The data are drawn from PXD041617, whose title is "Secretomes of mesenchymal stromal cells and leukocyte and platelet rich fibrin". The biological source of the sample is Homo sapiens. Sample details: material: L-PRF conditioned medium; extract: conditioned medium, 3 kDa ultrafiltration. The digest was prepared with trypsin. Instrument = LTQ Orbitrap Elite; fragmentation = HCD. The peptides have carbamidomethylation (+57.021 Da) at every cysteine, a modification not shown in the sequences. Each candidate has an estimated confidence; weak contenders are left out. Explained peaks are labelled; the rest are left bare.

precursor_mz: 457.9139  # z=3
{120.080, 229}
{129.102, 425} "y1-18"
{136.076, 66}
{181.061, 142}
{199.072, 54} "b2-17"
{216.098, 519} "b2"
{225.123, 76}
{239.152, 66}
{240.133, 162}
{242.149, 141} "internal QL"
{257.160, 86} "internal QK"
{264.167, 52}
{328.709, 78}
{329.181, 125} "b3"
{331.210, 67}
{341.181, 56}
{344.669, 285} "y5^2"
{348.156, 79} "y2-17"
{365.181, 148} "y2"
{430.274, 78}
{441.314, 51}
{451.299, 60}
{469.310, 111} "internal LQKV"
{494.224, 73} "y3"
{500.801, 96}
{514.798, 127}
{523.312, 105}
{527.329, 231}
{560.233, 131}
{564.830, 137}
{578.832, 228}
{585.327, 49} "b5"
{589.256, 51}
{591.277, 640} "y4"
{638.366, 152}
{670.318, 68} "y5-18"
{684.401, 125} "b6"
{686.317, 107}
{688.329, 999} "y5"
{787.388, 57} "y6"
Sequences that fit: {"SQLQKVPPEW[Dioxidation]K": 0.90}
Monoisotopic mass: 1370.7194 Da | Bond coverage: 7 of 10 | From protein: Fibrinogen alpha chain (FGA, P02671) | Location: 239-249 | Taxon: Homo sapiens | Residues whose order the peaks leave open: S1-Q2, Q4-K5, W10-K11